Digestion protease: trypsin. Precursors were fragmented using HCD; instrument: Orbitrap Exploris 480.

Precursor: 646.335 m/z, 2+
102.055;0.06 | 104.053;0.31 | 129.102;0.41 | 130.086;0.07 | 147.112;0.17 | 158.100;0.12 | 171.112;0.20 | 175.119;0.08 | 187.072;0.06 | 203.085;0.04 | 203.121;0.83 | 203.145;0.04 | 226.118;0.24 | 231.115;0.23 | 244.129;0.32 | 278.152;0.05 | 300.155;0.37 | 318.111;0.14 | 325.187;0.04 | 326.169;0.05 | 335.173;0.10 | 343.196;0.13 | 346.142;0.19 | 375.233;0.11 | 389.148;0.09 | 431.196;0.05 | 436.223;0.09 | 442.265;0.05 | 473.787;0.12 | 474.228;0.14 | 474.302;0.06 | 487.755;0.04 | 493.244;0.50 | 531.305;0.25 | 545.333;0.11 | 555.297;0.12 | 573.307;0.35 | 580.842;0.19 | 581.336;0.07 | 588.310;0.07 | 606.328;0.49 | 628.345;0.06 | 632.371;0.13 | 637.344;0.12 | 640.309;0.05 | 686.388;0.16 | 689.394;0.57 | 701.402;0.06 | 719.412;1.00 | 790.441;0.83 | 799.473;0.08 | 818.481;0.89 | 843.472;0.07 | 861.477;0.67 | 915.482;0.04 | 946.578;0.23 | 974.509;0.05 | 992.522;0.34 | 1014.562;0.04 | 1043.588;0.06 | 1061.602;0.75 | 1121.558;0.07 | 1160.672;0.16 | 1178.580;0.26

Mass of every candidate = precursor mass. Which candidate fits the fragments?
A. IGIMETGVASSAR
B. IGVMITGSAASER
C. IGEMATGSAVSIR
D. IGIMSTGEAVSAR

C; IGEMATGSAVSIR.

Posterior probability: 90%
Matched peaks: 102.055 -> immonium E, 104.053 -> immonium M, 171.112 -> b2, 175.119 -> y1, 300.155 -> b3, 318.111 -> int GEM, 375.233 -> y3, 389.148 -> int GEMA, 431.196 -> b4, 474.302 -> y4, 487.755 -> y10-H2O²⁺, 632.371 -> y6, 689.394 -> y7, 790.441 -> y8, 843.472 -> y9-H2O, 861.477 -> y9, 974.509 -> y10-H2O, 992.522 -> y10, 1121.558 -> y11, 1178.580 -> y12
Further peaks fit a co-eluting peptide: MVDKVILGTGMK, 2+, precursor 646.37. Ions: 147.112 -> y1, 231.115 -> b2, 278.152 -> y2, 335.173 -> y3, 346.142 -> b3, 436.223 -> y4, 493.244 -> y5, 573.307 -> b5, 606.328 -> y6, 686.388 -> b6, 719.412 -> y7, 799.473 -> b7, 818.481 -> y8, 946.578 -> y9, 1014.562 -> b10, 1061.602 -> y10, 1160.672 -> y11